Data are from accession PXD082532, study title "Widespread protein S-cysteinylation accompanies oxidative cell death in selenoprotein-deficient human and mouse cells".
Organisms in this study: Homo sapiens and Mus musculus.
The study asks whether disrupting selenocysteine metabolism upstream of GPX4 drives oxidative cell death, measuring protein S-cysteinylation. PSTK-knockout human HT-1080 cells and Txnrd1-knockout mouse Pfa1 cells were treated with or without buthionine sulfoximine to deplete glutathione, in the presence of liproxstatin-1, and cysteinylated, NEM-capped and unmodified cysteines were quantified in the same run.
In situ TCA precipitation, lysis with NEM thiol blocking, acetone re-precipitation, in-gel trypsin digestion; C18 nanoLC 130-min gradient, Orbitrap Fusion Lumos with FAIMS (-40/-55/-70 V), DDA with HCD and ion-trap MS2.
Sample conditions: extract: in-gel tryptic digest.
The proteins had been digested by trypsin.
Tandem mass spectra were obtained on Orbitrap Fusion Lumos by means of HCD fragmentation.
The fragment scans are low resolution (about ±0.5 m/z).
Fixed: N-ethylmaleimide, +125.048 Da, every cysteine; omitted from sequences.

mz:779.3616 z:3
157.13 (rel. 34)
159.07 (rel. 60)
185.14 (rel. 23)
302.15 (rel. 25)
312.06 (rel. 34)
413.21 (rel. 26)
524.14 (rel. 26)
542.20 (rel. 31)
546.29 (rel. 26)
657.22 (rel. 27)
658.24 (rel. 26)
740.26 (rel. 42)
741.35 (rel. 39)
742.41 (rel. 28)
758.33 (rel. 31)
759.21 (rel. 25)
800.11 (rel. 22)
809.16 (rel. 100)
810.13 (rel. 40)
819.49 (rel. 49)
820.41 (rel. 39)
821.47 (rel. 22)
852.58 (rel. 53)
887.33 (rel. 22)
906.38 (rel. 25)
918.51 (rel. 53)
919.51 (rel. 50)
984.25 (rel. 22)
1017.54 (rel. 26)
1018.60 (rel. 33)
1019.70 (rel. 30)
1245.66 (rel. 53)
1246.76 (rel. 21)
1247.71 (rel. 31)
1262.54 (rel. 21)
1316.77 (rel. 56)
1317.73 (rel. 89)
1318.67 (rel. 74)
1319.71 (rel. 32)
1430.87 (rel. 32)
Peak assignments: y12++ = 809.16, immonium W = 159.07, y13++ = 852.58, a2 = 157.13, y7-NH3 = 1017.54, b2 = 185.14, y12-H2O++ = 800.11, y9 = 1262.54
Interpretation: LAWDFSPEQLDHLFDCFK
Reliability: 60%
Next best: something unlisted (40%)